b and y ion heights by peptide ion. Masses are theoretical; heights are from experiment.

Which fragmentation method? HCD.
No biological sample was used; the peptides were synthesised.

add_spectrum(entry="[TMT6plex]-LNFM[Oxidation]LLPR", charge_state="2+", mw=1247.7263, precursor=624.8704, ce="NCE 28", peak_list={175.119: (315, "y1"), 272.172: (871, "y2"), 343.254: (1000, "b1"), 385.256: (185, "y3"), 457.297: (444, "b2"), 498.340: (185, "y4"), 604.366: (815, "b3"), 645.375: (204, "y5"), 751.401: (556, "b4"), 792.444: (167, "y6"), 864.485: (611, "b5"), 906.487: (537, "y7"), 977.569: (944, "b6"), 1074.622: (185, "b7")})

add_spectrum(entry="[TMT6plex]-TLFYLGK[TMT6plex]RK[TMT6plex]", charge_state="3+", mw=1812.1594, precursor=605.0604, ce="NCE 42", peak_list={331.218: (540, "b1"), 376.276: (1000, "y1"), 444.302: (390, "b2"), 530.374: (70, "y5^2+"), 591.370: (470, "b3"), 611.905: (100, "y6^2+"), 641.402: (60, "b7^2+"), 685.440: (150, "y7^2+"), 719.453: (110, "b8^2+"), 741.982: (260, "y8^2+"), 754.434: (260, "b4"), 867.518: (90, "b5"), 946.656: (80, "y4"), 1059.740: (70, "y5")})

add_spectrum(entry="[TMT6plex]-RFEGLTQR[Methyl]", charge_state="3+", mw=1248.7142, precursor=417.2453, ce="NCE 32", peak_list={189.135: (620, "y1"), 193.639: (230, "b1^2+"), 209.624: (80, "y3^2+"), 266.166: (40, "y4^2+"), 267.173: (50, "b2^2+"), 317.193: (290, "y2"), 331.695: (400, "b3^2+"), 360.206: (180, "b4^2+"), 386.271: (30, "b1"), 416.748: (230, "b5^2+"), 418.241: (1000, "y3"), 467.271: (280, "b6^2+"), 531.301: (330, "b7^2+"), 588.346: (480, "y5"), 717.389: (60, "y6"), 832.488: (20, "b5"), 864.457: (50, "y7")})

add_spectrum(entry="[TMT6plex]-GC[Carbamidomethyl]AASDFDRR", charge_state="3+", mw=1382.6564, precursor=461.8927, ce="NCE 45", peak_list={166.114: (610, "y2^2+"), 175.119: (1000, "y1"), 223.627: (50, "y3^2+"), 287.192: (210, "b1"), 297.161: (320, "y4^2+"), 331.220: (100, "y2"), 447.222: (890, "b2"), 469.228: (10, "y8^2+"), 518.259: (410, "b3"), 589.297: (110, "b4"), 676.329: (40, "b5"), 791.356: (70, "b6")})

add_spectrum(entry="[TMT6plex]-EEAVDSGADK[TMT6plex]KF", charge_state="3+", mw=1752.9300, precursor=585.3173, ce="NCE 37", peak_list={166.086: (100, "y1"), 294.181: (140, "y2"), 326.223: (100, "y3^2+"), 359.213: (100, "b1"), 383.737: (40, "y4^2+"), 419.255: (50, "y5^2+"), 488.255: (320, "b2"), 491.282: (240, "y7^2+"), 559.292: (1000, "b3"), 651.439: (220, "y3"), 658.361: (410, "b4"), 730.885: (220, "b10^2+"), 766.466: (190, "y4"), 773.388: (910, "b5"), 837.503: (120, "y5"), 860.420: (140, "b6"), 894.525: (150, "y6"), 917.441: (290, "b7"), 981.557: (120, "y7"), 1096.584: (120, "y8"), 1103.505: (240, "b9")})

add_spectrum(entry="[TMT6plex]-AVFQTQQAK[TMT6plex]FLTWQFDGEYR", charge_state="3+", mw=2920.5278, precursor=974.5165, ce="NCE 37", peak_list={175.119: (260, "y1"), 301.207: (550, "b1"), 338.182: (580, "y2"), 400.276: (430, "b2"), 467.225: (10, "y3"), 524.246: (1000, "y4"), 547.344: (240, "b3"), 639.273: (60, "y5"), 675.403: (210, "b4"), 730.935: (220, "b9^2+"), 776.450: (110, "b5"), 786.342: (80, "y6"), 804.469: (160, "b10^2+"), 861.011: (150, "b11^2+"), 904.509: (90, "b6"), 909.972: (30, "y12^2+"), 911.535: (100, "b12^2+"), 914.400: (90, "y7"), 945.491: (40, "y13^2+"), 1004.575: (50, "b13^2+"), 1009.520: (20, "y14^2+"), 1032.568: (80, "b7"), 1068.604: (30, "b14^2+"), 1073.550: (20, "y15^2+"), 1100.480: (90, "y8"), 1103.605: (60, "b8"), 1124.073: (20, "y16^2+"), 1199.652: (60, "b16^2+"), 1201.527: (100, "y9"), 1261.637: (40, "y18^2+"), 1292.684: (10, "b18^2+"), 1311.171: (30, "y19^2+"), 1314.611: (60, "y10"), 1461.680: (60, "y11")})

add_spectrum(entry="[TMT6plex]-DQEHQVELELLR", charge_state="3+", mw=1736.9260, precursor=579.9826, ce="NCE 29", peak_list={175.119: (280, "y1"), 288.203: (50, "y2"), 345.197: (180, "b1"), 370.182: (460, "b4^2+"), 401.287: (140, "y3"), 434.212: (1000, "b5^2+"), 473.256: (100, "b2"), 483.746: (180, "b6^2+"), 530.330: (140, "y4"), 548.267: (190, "b7^2+"), 568.825: (40, "y9^2+"), 602.298: (490, "b3"), 604.809: (40, "b8^2+"), 643.414: (190, "y5"), 669.330: (40, "b9^2+"), 697.375: (10, "y11^2+"), 739.357: (300, "b4"), 772.456: (370, "y6"), 871.525: (340, "y7"), 999.583: (100, "y8")})

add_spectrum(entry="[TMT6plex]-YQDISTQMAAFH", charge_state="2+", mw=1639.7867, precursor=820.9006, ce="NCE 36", peak_list={156.077: (1000, "y1"), 303.145: (270, "y2"), 374.182: (90, "y3"), 393.234: (80, "b1"), 445.219: (40, "y4"), 521.292: (70, "b2"), 576.260: (20, "y5"), 636.319: (460, "b3"), 749.403: (230, "b4"), 836.435: (160, "b5"), 937.483: (90, "b6"), 1065.541: (190, "b7"), 1196.582: (100, "b8"), 1267.619: (100, "b9"), 1338.656: (60, "b10"), 1485.724: (10, "b11")})

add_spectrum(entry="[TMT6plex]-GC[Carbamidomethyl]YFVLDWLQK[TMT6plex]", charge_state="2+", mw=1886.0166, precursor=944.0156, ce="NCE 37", peak_list={287.192: (120, "b1"), 376.276: (470, "y1"), 447.222: (290, "b2"), 504.334: (410, "y2"), 610.286: (360, "b3"), 617.418: (260, "y3"), 757.354: (660, "b4"), 803.498: (570, "y4"), 856.422: (510, "b5"), 918.525: (230, "y5"), 969.507: (240, "b6"), 1031.609: (230, "y6"), 1084.533: (1000, "b7"), 1130.677: (110, "y7"), 1270.613: (150, "b8"), 1277.745: (80, "y8"), 1383.697: (110, "b9"), 1440.809: (30, "y9"), 1511.755: (50, "b10"), 1600.839: (10, "y10")})

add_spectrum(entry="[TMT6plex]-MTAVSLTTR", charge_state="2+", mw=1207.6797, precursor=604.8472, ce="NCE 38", peak_list={175.119: (1000, "y1"), 276.167: (60, "y2"), 361.211: (160, "b1"), 462.258: (70, "b2"), 490.298: (20, "y4"), 533.295: (150, "b3"), 577.330: (60, "y5"), 632.364: (190, "b4"), 676.399: (80, "y6"), 719.396: (240, "b5"), 747.436: (50, "y7"), 832.480: (160, "b6"), 848.484: (190, "y8"), 933.528: (70, "b7"), 1034.575: (120, "b8")})

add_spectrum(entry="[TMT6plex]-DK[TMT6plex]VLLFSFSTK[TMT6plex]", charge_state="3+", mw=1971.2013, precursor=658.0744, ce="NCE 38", peak_list={345.197: (110, "b1"), 351.731: (140, "b2^2+"), 376.276: (220, "y1"), 401.265: (420, "b3^2+"), 457.807: (1000, "b4^2+"), 477.323: (230, "y2"), 514.349: (820, "b5^2+"), 564.355: (440, "y3"), 587.884: (360, "b6^2+"), 631.400: (310, "b7^2+"), 702.455: (40, "b2"), 704.934: (50, "b8^2+"), 711.424: (220, "y4"), 748.450: (40, "b9^2+"), 798.456: (320, "y5"), 798.974: (10, "b10^2+"), 801.523: (50, "b3"), 814.513: (80, "y10^2+"), 914.608: (80, "b4"), 945.524: (210, "y6"), 1027.692: (50, "b5"), 1058.608: (80, "y7"), 1171.692: (30, "y8"), 1174.760: (20, "b6")})

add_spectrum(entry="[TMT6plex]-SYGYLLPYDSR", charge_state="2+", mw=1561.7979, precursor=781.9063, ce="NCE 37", peak_list={175.119: (110, "y1"), 262.151: (1000, "y2"), 317.202: (140, "b1"), 377.178: (10, "y3"), 480.266: (50, "b2"), 537.287: (100, "b3"), 637.294: (80, "y5"), 700.350: (210, "b4"), 750.378: (20, "y6"), 813.434: (200, "b5"), 863.462: (20, "y7"), 926.518: (100, "b6"), 1083.547: (20, "y9"), 1246.610: (10, "y10"), 1301.661: (20, "b9")})